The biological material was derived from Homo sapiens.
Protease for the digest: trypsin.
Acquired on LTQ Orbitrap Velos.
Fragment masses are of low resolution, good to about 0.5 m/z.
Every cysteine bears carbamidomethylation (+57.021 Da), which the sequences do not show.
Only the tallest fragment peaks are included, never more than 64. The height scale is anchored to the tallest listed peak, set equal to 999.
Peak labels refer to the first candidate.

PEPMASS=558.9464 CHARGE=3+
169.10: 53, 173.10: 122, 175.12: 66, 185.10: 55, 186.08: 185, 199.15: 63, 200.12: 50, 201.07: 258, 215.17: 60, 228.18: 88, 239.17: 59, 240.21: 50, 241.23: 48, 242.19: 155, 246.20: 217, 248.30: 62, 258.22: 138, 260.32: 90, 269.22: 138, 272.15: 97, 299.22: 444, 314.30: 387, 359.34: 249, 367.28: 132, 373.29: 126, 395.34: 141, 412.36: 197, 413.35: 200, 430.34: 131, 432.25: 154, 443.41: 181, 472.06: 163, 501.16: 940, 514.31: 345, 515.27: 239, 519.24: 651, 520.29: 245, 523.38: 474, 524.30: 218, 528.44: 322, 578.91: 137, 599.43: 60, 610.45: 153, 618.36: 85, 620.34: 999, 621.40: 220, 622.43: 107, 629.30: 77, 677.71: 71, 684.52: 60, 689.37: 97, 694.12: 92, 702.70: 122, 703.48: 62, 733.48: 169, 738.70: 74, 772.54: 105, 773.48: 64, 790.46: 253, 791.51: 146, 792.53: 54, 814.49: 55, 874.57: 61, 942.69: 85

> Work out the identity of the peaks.
175.12 [y1]; 260.32 [y4²⁺]; 272.15 [y2]; 367.28 [y6²⁺]; 432.25 [y3]; 443.41 [b4 or b9²⁺]; 472.06 [b10²⁺]; 501.16 [b15³⁺]; 514.31 [b5]; 519.24 [y4]; 520.29 [y4 isotope]; 528.44 [b11²⁺]; 578.91 [b12²⁺]; 620.34 [y5]; 621.40 [y5 isotope]; 629.30 [b6]; 702.70 [b14²⁺]; 733.48 [y6]; 738.70 [y14²⁺]; 790.46 [y7]; 791.51 [y7 isotope]; 814.49 [b8]

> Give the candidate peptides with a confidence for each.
{"AKKDADANAGLTSCPR": "99%"}

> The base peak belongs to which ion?
At m/z 620.34 the ion is y5, which denotes the last 5 residues (TSCPR), charge 1+.